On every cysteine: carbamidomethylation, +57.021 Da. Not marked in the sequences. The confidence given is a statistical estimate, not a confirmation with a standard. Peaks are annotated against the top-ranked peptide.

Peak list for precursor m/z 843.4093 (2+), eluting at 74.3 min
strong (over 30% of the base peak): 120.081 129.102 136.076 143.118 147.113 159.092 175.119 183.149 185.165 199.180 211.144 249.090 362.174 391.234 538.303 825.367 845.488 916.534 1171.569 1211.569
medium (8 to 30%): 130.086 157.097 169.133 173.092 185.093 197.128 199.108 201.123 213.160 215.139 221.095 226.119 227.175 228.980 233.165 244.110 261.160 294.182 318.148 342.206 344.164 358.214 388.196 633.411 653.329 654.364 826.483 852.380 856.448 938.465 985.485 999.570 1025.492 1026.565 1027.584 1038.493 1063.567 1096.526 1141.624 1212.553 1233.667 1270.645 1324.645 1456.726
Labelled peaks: 147.113 (y_1); 294.182 (y_2); 391.234 (y_3); 538.303 (y_4); 653.329 (y_5); 938.465 (y_8); 1025.492 (y_9); 1096.526 (y_10); 1211.569 (y_11); 1324.645 (y_12); 249.090 (b_2); 362.174 (b_3); 129.102 (y_1-H2O); 130.086 (y_1-NH3); 185.093 (b_2-CH4SO); 344.164 (b_3-H2O); 221.095 (a_2); 120.081 (immonium F)
Proposed sequence: M[Oxidation]TLLDASIGDDFPFK [99%]
PTMs: oxidation on M1
Elemental formula: C76H116N16O25S
Calculated monoisotopic mass: 1684.8018 Da
Bonds covered: 11 of 14
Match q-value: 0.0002
Precursor neutral mass: 1684.804 Da
Order taken from the database: M1-T2, I8-D10

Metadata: The sample: organism: Metallosphaera javensis; material: whole cells; treatment: none (host monoculture). Digested with trypsin. The spectra come from Orbitrap Exploris 480, and fragmentation was by HCD.